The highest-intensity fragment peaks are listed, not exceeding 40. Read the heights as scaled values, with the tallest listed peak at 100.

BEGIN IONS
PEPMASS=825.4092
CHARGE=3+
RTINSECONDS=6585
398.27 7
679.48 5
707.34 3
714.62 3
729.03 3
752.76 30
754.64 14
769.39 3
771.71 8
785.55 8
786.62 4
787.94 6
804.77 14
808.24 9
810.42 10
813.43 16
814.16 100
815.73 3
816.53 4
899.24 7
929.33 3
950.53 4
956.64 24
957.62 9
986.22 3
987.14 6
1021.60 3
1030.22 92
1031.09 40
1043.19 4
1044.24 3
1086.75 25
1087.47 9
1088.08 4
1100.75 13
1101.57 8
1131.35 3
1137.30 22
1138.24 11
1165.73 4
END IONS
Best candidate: [Carbamidomethyl]-SGTIFDNILVTDDEKHAEEVGK (75%)
What each peak is: b(4)-H2O (398.27) | y(12) 2+ (679.48) | y(13) 2+ (729.03) | y(7) (769.39) | y(14) 2+ (785.55) | y(16) 2+ (899.24) | y(17) 2+ (956.64) | y(18) 2+ (1030.22) | y(19) 2+ or b(19) 2+ (1086.75) | y(20) 2+ (1137.30) | y(21) 2+ (1165.73)

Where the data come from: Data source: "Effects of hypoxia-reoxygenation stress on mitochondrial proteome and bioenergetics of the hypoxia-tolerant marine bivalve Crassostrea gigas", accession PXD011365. Species: Magallana gigas. The proteins were cleaved with trypsin. The experiment used CID for fragmentation. Low-resolution MS/MS; allow 0.5 m/z on fragment masses.